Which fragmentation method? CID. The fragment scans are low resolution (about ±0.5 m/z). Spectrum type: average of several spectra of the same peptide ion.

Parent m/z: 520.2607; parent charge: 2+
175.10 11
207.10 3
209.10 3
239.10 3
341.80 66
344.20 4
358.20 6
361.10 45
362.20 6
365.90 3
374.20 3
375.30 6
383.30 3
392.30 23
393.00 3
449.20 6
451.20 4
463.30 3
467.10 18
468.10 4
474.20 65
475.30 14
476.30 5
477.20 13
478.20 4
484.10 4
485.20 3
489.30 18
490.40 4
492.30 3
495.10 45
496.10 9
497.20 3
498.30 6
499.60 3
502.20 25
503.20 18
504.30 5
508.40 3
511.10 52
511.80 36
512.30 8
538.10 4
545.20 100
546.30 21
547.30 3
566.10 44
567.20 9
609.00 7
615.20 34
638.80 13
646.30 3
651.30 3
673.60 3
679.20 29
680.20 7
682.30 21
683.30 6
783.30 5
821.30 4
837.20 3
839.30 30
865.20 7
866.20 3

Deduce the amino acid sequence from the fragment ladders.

The 2+ precursor ion, m/z 520.2607, has neutral mass 1038.507 Da.

y ladder, read from the C-terminal end, beginning with water plus a proton (19.018):
y1 175.10: +156.08 = R
y2 361.10: +186.00 = W
y3 474.20: +113.10 = L/I
y4 545.20: +71.00 = A
y5 682.30: +137.10 = H
y6 783.30: +101.00 = T
The gap from the last y ion to the whole peptide (MH+) is 256.21, which corresponds to tentatively K/Q + K/Q

Series: b; read from: N-terminus; start: a proton (1.007):
b 358.20: +357.19 = a gap that this step does not resolve
b 495.10: +136.90 = H
b 566.10: +71.00 = A
b 679.20: +113.10 = L/I
Going from the last b ion to the whole peptide (MH+ minus water): 342.30 = a gap that could be R + W

Reading, N- to C-terminus: (256.21 Da)THALWR (unresolved stretches are given as masses). L = Leu or Ile.

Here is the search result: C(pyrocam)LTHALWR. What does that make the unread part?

256.21 Da is C(pyrocam)L, whose residues add up to 256.088.
Calculated mass 1038.507 Da; observed 1038.507 Da.

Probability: 99%
Assigned peaks:
y1	175.10
y5++	341.80
b3	358.20
y2	361.10
y2 13C	362.20
y6++	392.30
a4	467.10
y3	474.20
y3 13C	475.30
b4-H2O	477.20
b4-H2O 13C	478.20
b4	495.10
b4 13C	496.10
parent-H2O++	511.10
y4	545.20
y4 13C	546.30
b5	566.10
b5 13C	567.20
b6	679.20
b6 13C	680.20
y5	682.30
y5 13C	683.30
y6	783.30